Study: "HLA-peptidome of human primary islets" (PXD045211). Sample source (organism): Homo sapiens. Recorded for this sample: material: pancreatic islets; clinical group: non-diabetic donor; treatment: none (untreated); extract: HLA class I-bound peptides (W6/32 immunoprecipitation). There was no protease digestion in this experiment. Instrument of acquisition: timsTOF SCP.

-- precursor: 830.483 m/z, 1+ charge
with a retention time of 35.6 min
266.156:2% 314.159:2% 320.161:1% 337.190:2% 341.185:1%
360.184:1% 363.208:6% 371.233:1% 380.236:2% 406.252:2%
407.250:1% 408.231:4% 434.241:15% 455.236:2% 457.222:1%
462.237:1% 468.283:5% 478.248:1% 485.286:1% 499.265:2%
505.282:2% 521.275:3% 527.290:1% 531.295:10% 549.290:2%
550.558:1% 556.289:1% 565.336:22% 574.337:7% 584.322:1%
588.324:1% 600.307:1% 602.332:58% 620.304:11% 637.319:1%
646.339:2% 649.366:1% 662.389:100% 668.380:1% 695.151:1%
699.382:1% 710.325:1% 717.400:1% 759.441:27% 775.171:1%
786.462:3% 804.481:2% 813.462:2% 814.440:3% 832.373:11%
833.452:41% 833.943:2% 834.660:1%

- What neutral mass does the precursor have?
  829.476 Da, where the mass equals 1 times (m/z − 1.00728).

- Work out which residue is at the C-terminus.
  The residue is leucine or isoleucine (L/I).

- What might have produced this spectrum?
  APPPPAAPL - confident

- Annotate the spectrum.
  371.23 -> y4, 468.28 -> y5 +P, 565.34 -> y6 +P, 662.39 -> y7 +P, 759.44 -> y8 +P, 363.21 -> b4, 531.30 -> b6 +PA, 602.33 -> b7 +A, 699.38 -> b8 +P, 584.32 -> b7-H2O, 574.34 -> a7, 813.46 -> parent-NH3, 337.19 -> internal PPAA, 434.24 -> internal PPPAA

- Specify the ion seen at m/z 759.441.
  Assignment for m/z 759.441: y8, i.e. the last 8 residues (PPPPAAPL), charge 1+.

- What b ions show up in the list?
  b4, b6, b7 and b8.

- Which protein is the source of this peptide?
  Sortilin (SORT1, Q99523), residues 39 to 47.